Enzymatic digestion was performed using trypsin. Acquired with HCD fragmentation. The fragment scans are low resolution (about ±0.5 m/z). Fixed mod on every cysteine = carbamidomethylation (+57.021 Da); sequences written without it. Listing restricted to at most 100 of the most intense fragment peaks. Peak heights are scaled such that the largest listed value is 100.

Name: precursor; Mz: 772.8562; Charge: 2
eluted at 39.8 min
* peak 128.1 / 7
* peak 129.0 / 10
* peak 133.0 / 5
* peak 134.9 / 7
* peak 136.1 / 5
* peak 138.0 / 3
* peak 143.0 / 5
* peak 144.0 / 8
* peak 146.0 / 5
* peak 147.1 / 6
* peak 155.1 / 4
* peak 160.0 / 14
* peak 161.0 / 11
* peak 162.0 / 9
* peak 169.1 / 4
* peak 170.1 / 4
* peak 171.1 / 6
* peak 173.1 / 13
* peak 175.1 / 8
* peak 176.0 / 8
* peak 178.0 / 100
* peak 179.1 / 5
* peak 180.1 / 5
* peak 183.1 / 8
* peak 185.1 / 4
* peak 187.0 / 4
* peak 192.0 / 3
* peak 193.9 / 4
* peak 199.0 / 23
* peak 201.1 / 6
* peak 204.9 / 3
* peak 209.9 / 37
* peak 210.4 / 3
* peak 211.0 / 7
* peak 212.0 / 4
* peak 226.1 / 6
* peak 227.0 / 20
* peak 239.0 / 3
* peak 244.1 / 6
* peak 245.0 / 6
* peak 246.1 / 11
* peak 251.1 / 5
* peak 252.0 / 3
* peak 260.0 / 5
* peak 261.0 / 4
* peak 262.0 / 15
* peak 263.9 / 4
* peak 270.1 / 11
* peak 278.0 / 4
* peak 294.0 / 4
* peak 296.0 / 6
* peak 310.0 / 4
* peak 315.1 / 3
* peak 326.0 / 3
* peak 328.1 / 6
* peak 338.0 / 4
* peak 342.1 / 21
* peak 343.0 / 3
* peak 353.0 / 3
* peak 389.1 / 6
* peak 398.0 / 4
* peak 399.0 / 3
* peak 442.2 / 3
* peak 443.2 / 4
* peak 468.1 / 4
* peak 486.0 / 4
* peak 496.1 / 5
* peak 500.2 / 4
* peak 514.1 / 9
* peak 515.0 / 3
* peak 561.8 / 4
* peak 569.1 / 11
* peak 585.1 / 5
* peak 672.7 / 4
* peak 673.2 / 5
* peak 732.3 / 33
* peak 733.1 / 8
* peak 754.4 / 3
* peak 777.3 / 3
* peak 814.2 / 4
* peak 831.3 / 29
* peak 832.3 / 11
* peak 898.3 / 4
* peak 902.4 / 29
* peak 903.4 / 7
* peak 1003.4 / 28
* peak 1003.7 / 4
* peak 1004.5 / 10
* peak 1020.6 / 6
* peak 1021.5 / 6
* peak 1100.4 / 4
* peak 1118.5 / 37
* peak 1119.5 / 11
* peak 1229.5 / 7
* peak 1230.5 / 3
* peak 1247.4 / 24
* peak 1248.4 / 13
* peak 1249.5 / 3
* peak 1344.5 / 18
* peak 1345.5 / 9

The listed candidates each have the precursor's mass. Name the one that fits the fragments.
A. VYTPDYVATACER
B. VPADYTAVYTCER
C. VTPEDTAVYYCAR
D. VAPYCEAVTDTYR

C

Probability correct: 0.99
Peak identities: 1118.5 y9; 732.3 y5; 902.4 y7; 831.3 y6; 1003.4 y8; 1247.4 y10; 1344.5 y11; 1248.4 y10 M+1; 173.1 a2; 1119.5 y9 M+1; 569.1 y4; 832.3 y6 M+1; 246.1 y2; 270.1 a3; 514.1 a5; 1345.5 y11 M+1; 183.1 b2-H2O; 175.1 y1; 733.1 y5 M+1; 1229.5 y10-H2O; 903.4 y7 M+1; 201.1 b2; 389.1 y3-NH3; 1100.4 y9-H2O